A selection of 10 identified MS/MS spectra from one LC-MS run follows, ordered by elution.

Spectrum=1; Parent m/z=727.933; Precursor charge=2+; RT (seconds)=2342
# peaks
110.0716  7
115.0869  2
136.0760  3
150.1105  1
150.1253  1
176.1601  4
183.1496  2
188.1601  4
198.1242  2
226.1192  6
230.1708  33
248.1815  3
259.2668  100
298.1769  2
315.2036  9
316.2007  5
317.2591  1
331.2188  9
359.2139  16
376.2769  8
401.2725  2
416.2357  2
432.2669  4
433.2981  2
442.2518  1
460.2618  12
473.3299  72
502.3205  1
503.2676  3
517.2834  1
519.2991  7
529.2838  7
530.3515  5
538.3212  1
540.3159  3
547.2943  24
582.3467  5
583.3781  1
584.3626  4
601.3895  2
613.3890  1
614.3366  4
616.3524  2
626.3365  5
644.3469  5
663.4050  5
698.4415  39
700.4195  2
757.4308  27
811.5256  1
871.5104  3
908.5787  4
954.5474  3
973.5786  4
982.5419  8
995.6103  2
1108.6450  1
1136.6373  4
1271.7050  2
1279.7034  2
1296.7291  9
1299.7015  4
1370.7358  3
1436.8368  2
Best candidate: [TMT6plex]-ETSPIPQPK[TMT6plex]
Confidence: 99%
Theoretical neutral mass: 1453.8546 Da
Peak assignments:
* 376.28 = y1+
* 473.33 = y2+
* 601.39 = y3+
* 698.44 = y4+
* 811.53 = y5+
* 908.58 = y6+
* 995.61 = y7+
* 359.21 = b1+
* 460.26 = b2+
* 547.29 = b3+
* 644.35 = b4+
* 757.43 = b5+
* 982.54 = b7+
* 583.38 = y3-H2O+
* 584.36 = y3-NH3+
* 540.32 = y8-NH3++
* 442.25 = b2-H2O+
* 529.28 = b3-H2O+
* 626.34 = b4-H2O+
* 331.22 = a1+
* 432.27 = a2+
* 519.30 = a3+
* 616.35 = a4+
* 954.55 = a7+
* 198.12 = int(PQ-CO)
* 226.12 = int(PQ)
* 298.18 = int(SPI)
* 230.17 = tag ion

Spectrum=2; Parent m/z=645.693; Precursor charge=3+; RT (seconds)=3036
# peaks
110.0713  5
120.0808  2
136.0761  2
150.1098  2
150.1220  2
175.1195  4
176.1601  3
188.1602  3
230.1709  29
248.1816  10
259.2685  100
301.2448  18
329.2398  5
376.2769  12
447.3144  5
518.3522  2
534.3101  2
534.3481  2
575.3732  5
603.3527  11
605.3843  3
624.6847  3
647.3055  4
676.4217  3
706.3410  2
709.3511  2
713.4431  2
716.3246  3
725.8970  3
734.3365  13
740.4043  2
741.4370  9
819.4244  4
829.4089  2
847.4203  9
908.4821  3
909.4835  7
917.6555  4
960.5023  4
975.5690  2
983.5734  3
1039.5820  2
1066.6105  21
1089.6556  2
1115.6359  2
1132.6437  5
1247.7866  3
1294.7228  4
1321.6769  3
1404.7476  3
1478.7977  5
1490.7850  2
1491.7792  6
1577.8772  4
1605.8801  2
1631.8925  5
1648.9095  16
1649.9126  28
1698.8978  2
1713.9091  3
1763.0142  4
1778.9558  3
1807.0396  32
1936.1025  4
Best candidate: [TMT6plex]-AC[Carbamidomethyl]GESIIPTTTGAAK[TMT6plex]
Confidence: 90%
Theoretical neutral mass: 1934.0549 Da
Peak assignments:
* 376.28 = y1+
* 447.31 = y2+
* 518.35 = y3+
* 575.37 = y4+
* 676.42 = y5+
* 975.57 = y8+
* 647.31 = b4+
* 734.34 = b5+
* 847.42 = b6+
* 960.50 = b7+
* 716.32 = b5-H2O+
* 829.41 = b6-H2O+
* 706.34 = a5+
* 819.42 = a6+
* 230.17 = tag ion

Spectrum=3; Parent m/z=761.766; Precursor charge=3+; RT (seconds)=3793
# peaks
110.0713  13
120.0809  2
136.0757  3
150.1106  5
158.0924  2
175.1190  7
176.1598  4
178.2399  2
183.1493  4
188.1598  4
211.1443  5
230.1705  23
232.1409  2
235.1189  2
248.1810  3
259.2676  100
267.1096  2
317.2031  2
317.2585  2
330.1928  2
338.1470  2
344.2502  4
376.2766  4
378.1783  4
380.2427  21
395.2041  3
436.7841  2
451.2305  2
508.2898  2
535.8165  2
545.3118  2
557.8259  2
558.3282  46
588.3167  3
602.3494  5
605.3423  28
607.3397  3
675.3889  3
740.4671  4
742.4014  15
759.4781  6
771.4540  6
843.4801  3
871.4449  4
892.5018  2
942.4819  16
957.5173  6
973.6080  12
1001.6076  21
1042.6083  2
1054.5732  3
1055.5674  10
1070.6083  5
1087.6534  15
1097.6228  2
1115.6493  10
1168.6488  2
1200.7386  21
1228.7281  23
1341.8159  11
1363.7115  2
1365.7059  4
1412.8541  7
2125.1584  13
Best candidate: [TMT6plex]-GK[TMT6plex]DLENIIAEHPLYGR
Confidence: 99%
Theoretical neutral mass: 2282.2789 Da
Peak assignments:
* 175.12 = y1+
* 232.14 = y2+
* 395.20 = y3+
* 508.29 = y4+
* 605.34 = y5+
* 742.40 = y6+
* 871.44 = y7+
* 942.48 = y8+
* 1055.57 = y9+
* 1168.65 = y10+
* 759.48 = b3+
* 380.24 = b3++
* 436.78 = b4++
* 1001.61 = b5+
* 1115.65 = b6+
* 558.33 = b6++
* 1228.73 = b7+
* 1341.82 = b8+
* 1412.85 = b9+
* 771.45 = b10++
* 158.09 = y1-NH3+
* 378.18 = y3-NH3+
* 588.32 = y5-NH3+
* 973.61 = a5+
* 1087.65 = a6+
* 1200.74 = a7+
* 183.15 = int(PL-CO)
* 211.14 = int(PL)
* 235.12 = int(HP)
* 267.11 = int(EH)
* 338.15 = int(AEH)
* 451.23 = int(IAEH)
* 110.07 = immonium H
* 136.08 = immonium Y
* 230.17 = tag ion

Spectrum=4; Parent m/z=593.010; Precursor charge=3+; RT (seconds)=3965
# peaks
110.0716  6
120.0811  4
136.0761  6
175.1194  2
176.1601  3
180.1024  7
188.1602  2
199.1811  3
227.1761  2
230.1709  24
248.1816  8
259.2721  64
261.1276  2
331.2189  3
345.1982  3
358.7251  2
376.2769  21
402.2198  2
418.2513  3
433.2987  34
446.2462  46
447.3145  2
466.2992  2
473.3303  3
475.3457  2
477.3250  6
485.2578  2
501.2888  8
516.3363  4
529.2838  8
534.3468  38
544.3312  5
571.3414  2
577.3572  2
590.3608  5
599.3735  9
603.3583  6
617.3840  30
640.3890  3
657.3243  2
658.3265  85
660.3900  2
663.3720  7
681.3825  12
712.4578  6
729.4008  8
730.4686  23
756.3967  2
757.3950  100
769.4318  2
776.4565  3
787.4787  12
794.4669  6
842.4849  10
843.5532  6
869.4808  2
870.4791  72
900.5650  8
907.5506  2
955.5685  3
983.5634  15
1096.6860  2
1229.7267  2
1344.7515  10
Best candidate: [TMT6plex]-TDPDVIILM[Oxidation]TGK[TMT6plex]
Confidence: 99%
Theoretical neutral mass: 1776.0109 Da
Peak assignments:
* 376.28 = y1+
* 433.30 = y2+
* 534.35 = y3+
* 681.38 = y4+
* 794.47 = y5+
* 907.55 = y6+
* 331.22 = b1+
* 446.25 = b2+
* 658.33 = b4+
* 757.40 = b5+
* 870.48 = b6+
* 983.56 = b7+
* 516.34 = y3-H2O+
* 617.38 = y4-CH4SO+
* 663.37 = y4-H2O+
* 730.47 = y5-CH4SO+
* 776.46 = y5-H2O+
* 843.55 = y6-CH4SO+
* 418.25 = a2+
* 729.40 = a5+
* 842.48 = a6+
* 955.57 = a7+
* 199.18 = int(II-CO)
* 227.18 = int(II)
* 261.13 = int(LM[Oxidation])
* 230.17 = tag ion

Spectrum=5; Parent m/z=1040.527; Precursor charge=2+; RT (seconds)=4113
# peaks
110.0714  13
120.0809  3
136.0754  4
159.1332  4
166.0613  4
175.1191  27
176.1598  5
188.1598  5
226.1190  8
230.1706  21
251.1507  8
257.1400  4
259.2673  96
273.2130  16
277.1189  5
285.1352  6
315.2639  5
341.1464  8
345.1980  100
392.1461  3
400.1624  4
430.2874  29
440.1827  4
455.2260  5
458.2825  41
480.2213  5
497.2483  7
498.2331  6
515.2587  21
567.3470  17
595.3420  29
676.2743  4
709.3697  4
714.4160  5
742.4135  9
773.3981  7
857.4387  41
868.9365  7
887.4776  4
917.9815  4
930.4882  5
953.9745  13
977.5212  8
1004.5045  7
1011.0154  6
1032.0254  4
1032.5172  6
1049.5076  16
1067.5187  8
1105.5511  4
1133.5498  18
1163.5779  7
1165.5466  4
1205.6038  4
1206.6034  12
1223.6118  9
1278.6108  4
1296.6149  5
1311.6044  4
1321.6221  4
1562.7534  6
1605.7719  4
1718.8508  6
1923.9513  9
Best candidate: [TMT6plex]-DIHFDFEYLRPQDR
Confidence: 99%
Theoretical neutral mass: 2079.0377 Da
Peak assignments:
* 175.12 = y1+
* 515.26 = y4+
* 1223.61 = y9+
* 345.20 = b1+
* 458.28 = b2+
* 595.34 = b3+
* 742.41 = b4+
* 857.44 = b5+
* 1004.50 = b6+
* 1133.55 = b7+
* 1296.61 = b8+
* 497.25 = y4-H2O+
* 498.23 = y4-NH3+
* 930.49 = y7-NH3+
* 1205.60 = y9-H2O+
* 1206.60 = y9-NH3+
* 1321.62 = y10-NH3+
* 1278.61 = b8-H2O+
* 430.29 = a2+
* 567.35 = a3+
* 714.42 = a4+
* 1105.55 = a7+
* 1032.03 = p-NH3++
* 226.12 = int(PQ)
* 251.15 = int(IH)
* 257.14 = int(HF-CO)
* 277.12 = int(FE)
* 285.14 = int(HF)
* 341.15 = int(PQD)
* 392.15 = int(DFE)
* 400.16 = int(HFD)
* 440.18 = int(FEY)
* 110.07 = immonium H
* 120.08 = immonium F
* 136.08 = immonium Y
* 230.17 = tag ion

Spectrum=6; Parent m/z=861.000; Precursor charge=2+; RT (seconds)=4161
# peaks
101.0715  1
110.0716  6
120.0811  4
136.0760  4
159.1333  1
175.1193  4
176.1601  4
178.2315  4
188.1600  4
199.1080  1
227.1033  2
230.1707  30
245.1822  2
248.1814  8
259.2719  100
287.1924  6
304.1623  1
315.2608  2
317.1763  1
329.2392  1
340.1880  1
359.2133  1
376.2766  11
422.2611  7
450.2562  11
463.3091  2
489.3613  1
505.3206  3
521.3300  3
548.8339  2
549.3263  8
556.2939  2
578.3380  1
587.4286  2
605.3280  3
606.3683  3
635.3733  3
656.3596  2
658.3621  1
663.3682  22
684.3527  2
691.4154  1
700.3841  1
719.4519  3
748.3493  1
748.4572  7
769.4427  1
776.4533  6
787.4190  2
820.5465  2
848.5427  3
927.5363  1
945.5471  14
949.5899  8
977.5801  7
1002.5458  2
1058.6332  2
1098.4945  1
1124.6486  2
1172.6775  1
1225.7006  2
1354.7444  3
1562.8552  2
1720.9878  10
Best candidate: [TMT6plex]-GYVNLPELTEK[TMT6plex]
Confidence: 99%
Theoretical neutral mass: 1719.9813 Da
Peak assignments:
* 376.28 = y1+
* 505.32 = y2+
* 606.37 = y3+
* 719.45 = y4+
* 945.55 = y6+
* 1058.63 = y7+
* 1172.68 = y8+
* 287.19 = b1+
* 450.26 = b2+
* 549.33 = b3+
* 663.37 = b4+
* 776.45 = b5+
* 1002.55 = b7+
* 927.54 = y6-H2O+
* 422.26 = a2+
* 521.33 = a3+
* 635.37 = a4+
* 748.46 = a5+
* 1720.99 = p+
* 340.19 = int(LPE)
* 136.08 = immonium Y
* 230.17 = tag ion

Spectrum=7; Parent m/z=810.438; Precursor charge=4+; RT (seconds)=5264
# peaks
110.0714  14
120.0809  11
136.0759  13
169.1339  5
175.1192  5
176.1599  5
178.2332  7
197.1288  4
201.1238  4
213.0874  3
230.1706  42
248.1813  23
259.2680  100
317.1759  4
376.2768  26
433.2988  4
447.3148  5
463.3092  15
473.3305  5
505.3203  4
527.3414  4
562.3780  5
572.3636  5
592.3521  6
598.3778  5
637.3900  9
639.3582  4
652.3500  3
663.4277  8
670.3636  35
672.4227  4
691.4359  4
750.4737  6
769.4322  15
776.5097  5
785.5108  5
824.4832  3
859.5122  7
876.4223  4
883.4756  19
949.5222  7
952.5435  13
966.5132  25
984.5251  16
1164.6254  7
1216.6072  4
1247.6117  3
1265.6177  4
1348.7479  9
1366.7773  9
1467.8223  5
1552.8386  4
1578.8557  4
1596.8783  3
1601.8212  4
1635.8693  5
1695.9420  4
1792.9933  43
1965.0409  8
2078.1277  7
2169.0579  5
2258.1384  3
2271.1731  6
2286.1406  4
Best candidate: [TMT6plex]-TAAHTIQPDIAFGVDVGIAGDTPGISEK[TMT6plex]
Confidence: 90%
Theoretical neutral mass: 3237.7287 Da
Peak assignments:
* 376.28 = y1+
* 505.32 = y2+
* 592.35 = y3+
* 859.51 = y6+
* 824.48 = b6+
* 952.54 = b7+
* 1164.63 = b9+
* 639.36 = b10++
* 1348.75 = b11+
* 1552.84 = b13+
* 110.07 = immonium H
* 120.08 = immonium F
* 230.17 = tag ion

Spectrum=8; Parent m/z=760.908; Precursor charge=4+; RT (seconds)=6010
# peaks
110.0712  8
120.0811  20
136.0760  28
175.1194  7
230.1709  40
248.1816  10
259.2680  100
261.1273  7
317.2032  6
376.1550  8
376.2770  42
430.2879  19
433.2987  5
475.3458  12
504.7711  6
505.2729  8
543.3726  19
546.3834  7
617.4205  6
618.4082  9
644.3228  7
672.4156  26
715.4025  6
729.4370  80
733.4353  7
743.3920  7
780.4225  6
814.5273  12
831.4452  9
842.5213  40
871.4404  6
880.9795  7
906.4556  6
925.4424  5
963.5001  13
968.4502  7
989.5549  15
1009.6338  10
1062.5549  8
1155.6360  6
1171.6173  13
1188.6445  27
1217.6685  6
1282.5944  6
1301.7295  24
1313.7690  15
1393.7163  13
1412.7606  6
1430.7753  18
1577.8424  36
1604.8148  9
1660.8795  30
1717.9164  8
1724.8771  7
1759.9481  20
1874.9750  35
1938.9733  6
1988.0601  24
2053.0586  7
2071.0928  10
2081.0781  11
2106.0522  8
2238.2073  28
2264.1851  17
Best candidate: [TMT6plex]-SIIEGIM[Oxidation]LDVM[Oxidation]FELPSRDDIEK[TMT6plex]
Confidence: 99%
Theoretical neutral mass: 3039.5914 Da
Peak assignments:
* 376.28 = y1+
* 618.41 = y3+
* 733.44 = y4+
* 1188.64 = y8+
* 1301.73 = y9+
* 1430.78 = y10+
* 1577.84 = y11+
* 1724.88 = y12+
* 1938.97 = y14+
* 317.20 = b1+
* 430.29 = b2+
* 543.37 = b3+
* 672.42 = b4+
* 729.44 = b5+
* 842.52 = b6+
* 989.55 = b7+
* 1217.67 = b9+
* 1171.62 = y8-NH3+
* 1412.76 = y10-H2O+
* 780.42 = y11-H2O++
* 1660.88 = y12-CH4SO+
* 1759.95 = y13-CH4SO+
* 1874.98 = y14-CH4SO+
* 1988.06 = y15-CH4SO+
* 814.53 = a6+
* 261.13 = int(IM[Oxidation])
* 376.16 = int(M[Oxidation]LD)
* 120.08 = immonium F
* 230.17 = tag ion

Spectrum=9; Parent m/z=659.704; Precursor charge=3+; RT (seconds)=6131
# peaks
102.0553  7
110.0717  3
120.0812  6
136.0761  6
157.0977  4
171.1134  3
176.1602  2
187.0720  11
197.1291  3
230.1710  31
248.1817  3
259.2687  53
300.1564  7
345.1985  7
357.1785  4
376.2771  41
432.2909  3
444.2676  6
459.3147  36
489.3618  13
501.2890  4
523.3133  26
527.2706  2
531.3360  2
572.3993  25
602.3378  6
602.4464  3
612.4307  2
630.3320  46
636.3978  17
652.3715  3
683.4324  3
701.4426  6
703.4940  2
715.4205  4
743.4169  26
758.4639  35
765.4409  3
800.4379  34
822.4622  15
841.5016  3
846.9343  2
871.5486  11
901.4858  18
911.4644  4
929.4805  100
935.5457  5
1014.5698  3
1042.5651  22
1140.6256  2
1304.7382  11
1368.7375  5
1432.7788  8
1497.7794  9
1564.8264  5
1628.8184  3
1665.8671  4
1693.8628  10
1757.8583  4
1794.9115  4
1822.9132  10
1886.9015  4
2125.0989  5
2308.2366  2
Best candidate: [TMT6plex]-DVGEIGEILGELM[Oxidation]K[TMT6plex]
Confidence: 99%
Theoretical neutral mass: 1976.0906 Da
Peak assignments:
* 376.28 = y1+
* 523.31 = y2+
* 636.40 = y3+
* 765.44 = y4+
* 822.46 = y5+
* 935.55 = y6+
* 345.20 = b1+
* 444.27 = b2+
* 501.29 = b3+
* 630.33 = b4+
* 743.42 = b5+
* 800.44 = b6+
* 929.48 = b7+
* 1042.57 = b8+
* 459.31 = y2-CH4SO+
* 572.40 = y3-CH4SO+
* 701.44 = y4-CH4SO+
* 758.46 = y5-CH4SO+
* 871.55 = y6-CH4SO+
* 911.46 = b7-H2O+
* 602.34 = a4+
* 715.42 = a5+
* 901.49 = a7+
* 1014.57 = a8+
* 157.10 = int(VG)
* 171.11 = int(IG)
* 187.07 = int(GE)
* 300.16 = int(GEI)
* 357.18 = int(GEIG)
* 102.06 = immonium E
* 230.17 = tag ion

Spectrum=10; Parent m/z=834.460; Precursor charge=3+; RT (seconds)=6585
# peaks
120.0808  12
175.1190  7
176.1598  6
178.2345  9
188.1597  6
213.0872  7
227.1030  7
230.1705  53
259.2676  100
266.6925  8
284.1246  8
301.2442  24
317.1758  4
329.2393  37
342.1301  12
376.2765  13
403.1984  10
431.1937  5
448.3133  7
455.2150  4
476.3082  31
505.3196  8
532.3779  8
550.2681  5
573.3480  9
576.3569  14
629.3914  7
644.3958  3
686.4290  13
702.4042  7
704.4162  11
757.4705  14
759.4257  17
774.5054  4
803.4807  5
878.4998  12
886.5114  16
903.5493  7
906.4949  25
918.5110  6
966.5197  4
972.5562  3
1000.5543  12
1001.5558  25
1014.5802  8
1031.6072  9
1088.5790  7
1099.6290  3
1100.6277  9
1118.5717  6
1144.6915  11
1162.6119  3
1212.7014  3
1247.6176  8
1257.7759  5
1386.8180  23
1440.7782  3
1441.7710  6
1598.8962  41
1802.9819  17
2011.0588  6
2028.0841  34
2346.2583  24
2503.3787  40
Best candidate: [TMT6plex]-LTELAENVLQGWDVQAEK[TMT6plex]
Confidence: 90%
Theoretical neutral mass: 2500.3579 Da
Peak assignments:
* 376.28 = y1+
* 505.32 = y2+
* 576.36 = y3+
* 704.42 = y4+
* 803.48 = y5+
* 918.51 = y6+
* 573.35 = b3+
* 686.43 = b4+
* 757.47 = b5+
* 886.51 = b6+
* 1000.55 = b7+
* 1099.63 = b8+
* 1212.70 = b9+
* 972.56 = a7+
* 230.17 = tag ion

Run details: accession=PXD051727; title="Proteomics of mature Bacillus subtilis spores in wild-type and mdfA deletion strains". Sample origin: Bacillus subtilis PY79. Conditions of this sample: strain: PY79; material: mature spores; extract: high pH reversed-phase peptide fraction; fraction: 4. Cleavage enzyme: trypsin. MS used: Orbitrap Fusion.